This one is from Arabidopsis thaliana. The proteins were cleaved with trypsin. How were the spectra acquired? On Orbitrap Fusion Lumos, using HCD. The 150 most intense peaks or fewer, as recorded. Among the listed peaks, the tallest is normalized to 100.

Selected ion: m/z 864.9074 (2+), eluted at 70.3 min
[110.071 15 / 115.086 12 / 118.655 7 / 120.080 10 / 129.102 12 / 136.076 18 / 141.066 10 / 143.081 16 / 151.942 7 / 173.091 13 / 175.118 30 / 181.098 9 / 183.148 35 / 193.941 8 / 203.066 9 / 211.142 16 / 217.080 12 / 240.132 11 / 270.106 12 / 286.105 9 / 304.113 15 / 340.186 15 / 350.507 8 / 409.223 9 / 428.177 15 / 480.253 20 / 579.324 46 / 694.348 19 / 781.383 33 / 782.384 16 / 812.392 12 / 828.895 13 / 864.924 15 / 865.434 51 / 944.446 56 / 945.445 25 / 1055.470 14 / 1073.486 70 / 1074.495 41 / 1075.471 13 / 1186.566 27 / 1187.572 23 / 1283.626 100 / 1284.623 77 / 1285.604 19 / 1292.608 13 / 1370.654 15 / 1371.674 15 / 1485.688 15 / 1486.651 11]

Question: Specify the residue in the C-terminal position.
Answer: R, that is, arginine.

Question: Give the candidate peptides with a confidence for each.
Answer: AATDSPIEYSDVAAYR (almost certain)

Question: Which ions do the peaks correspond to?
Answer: a2 115.09; imm. Y 136.08; b2 143.08; internal-AT 173.09; y1 175.12; internal-PI-CO 183.15; internal-DS 203.07; internal-PI 211.14; internal-TD 217.08; internal-TDS-H2O 286.11; internal-TDS 304.11; internal-PIE 340.19; y3 409.22; b5-H2O 428.18; y4 480.25; y5 579.32; y6 694.35; y7 781.38; y7 isotope 782.38; y8 944.45; y8 isotope 945.45; y9-H2O 1055.47; y9 1073.49; y9 isotope 1074.50; y10 1186.57; y10 isotope 1187.57; y11 1283.63; y11 isotope 1284.62; y12 1370.65; y13 1485.69

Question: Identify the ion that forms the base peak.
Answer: mz=1283.626; ion=y11; description=the last 11 residues (PIEYSDVAAYR), charge 1+

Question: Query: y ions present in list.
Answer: y1, y3, y4, y5, y6, y7, y8, y9, y10, y11, y12 and y13.

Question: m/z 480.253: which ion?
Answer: m/z 480.253 is due to y4, that is, the last 4 residues (AAYR), charge 1+.

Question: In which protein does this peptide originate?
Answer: Protein PIR (PIR, Q5S2C3), residues 36 to 51; the same sequence is also encoded elsewhere (other genes: 4).